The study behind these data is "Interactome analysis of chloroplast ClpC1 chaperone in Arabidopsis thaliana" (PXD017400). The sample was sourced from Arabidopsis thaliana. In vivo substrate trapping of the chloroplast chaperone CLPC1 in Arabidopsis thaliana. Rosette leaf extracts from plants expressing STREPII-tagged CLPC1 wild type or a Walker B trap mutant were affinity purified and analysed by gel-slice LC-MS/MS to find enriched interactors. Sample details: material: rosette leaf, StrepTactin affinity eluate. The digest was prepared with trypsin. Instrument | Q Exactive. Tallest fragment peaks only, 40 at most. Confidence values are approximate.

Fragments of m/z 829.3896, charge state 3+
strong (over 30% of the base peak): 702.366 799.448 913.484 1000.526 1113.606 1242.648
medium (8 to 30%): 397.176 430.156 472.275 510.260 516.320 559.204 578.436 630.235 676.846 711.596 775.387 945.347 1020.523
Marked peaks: 430.156 is b4 | 516.320 is y4 | 559.204 is b5 | 630.235 is b6 | 799.448 is y6 | 913.484 is y7 | 945.347 is b9 | 1000.526 is y8 | 1113.606 is y9 | 1242.648 is y10
Candidates:
* DGQEEAAEDWLELSNPWEIVR, confident, 99%
Theoretical neutral mass: 2485.1397 Da
Precursor mass error: +2.9 ppm
Bonds covered: 10 of 20
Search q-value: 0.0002